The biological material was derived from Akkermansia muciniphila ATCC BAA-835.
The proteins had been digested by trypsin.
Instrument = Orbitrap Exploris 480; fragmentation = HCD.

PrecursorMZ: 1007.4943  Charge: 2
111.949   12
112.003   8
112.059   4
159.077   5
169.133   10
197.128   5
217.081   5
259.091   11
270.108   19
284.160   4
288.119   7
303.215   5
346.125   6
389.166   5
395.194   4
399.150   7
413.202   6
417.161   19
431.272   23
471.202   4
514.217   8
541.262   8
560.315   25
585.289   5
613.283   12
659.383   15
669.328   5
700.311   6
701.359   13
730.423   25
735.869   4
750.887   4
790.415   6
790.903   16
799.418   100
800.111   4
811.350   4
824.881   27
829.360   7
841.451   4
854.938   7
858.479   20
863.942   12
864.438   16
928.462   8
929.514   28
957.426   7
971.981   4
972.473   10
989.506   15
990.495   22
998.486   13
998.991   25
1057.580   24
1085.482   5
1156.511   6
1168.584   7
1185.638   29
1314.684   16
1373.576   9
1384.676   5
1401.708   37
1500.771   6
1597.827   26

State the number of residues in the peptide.
Its length is 19 residues.

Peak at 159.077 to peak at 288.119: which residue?
The gap amounts to 129.042; the matching residue is glutamate (E) at residue mass 129.043.

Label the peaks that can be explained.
[(159.077, "b2"), (169.133, "internal PV-CO"), (197.128, "internal PV"), (217.081, "internal SE"), (259.091, "internal EE"), (270.108, "b3-H2O"), (284.160, "internal PVS"), (288.119, "b3"), (303.215, "y2"), (346.125, "internal SEE"), (389.166, "a4"), (399.150, "b4-H2O"), (413.202, "internal EPVS"), (417.161, "b4"), (431.272, "y4"), (514.217, "b5"), (541.262, "internal PVSEQ"), (560.315, "y5"), (585.289, "a6"), (613.283, "b6"), (659.383, "y6"), (700.311, "b7"), (701.359, "y13^2+"), (730.423, "y7"), (750.887, "y14^2+"), (790.415, "y15-H2O^2+"), (790.903, "y15-NH3^2+"), (799.418, "y15^2+"), (811.350, "b8-H2O"), (829.360, "b8"), (841.451, "y8-NH3"), (854.938, "y16-H2O^2+"), (858.479, "y8"), (863.942, "y16^2+"), (864.438, "y16^2+ 13C"), (928.462, "y17^2+"), (929.514, "y9"), (957.426, "b9"), (971.981, "y18^2+"), (998.486, "precursor-H2O^2+"), (998.991, "precursor-NH3^2+"), (1057.580, "y10"), (1085.482, "b10"), (1156.511, "b11"), (1185.638, "y11"), (1314.684, "y12"), (1384.676, "y13-NH3"), (1401.708, "y13"), (1500.771, "y14"), (1597.827, "y15")]

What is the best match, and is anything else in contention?
ASEEPVSEQQAQAVEGARK
Confidence: 99%

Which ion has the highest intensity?
The annotation at m/z 799.418 is y15^2+, which stands for the last 15 residues (PVSEQQAQAVEGARK), charge 2+.

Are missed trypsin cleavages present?
The peptide has 1, after R18.

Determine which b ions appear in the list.
b2, b3, b4, b5, b6, b7, b8, b9, b10 and b11.

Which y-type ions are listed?
y2, y4, y5, y6, y7, y8, y9, y10, y11, y12, y13, y14, y15, y16, y17 and y18.